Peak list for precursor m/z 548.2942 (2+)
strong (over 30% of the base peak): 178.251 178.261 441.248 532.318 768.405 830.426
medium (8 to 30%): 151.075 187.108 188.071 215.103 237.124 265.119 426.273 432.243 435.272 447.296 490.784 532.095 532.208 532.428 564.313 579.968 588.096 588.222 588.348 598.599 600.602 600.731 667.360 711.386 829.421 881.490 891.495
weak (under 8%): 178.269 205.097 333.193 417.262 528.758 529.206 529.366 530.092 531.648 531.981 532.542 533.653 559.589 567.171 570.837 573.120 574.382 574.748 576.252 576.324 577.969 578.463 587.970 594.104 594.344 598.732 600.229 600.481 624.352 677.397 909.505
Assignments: 205.097 [y1+] | 333.193 [y2+] | 624.352 [y4+] | 711.386 [y5+] | 768.405 [y6+] | 881.490 [y7+] | 441.248 [y7++] | 490.784 [y8++] | 215.103 [b2+] | 891.495 [b8+] | 432.243 [y7-H2O++] | 187.108 [a2+]
Match: DVIGSYKKW
Conf.: near certain
Modified residues: none
Formula: C52H78N12O14
Mass error: -2.0 ppm
Cleavages seen: 7 of 8
From protein: Necdin (NDN, Q99608)
Protein positions: 127-135
Taxon: Homo sapiens
Neutral mass: 1094.574 Da
Order not fixed by the main ion series: Y6-K7

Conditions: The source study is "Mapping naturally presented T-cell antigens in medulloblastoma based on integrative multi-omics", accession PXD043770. The sample was obtained from Homo sapiens. The peptides were not produced by a protease digestion step. These are CID spectra acquired on Orbitrap Fusion Lumos.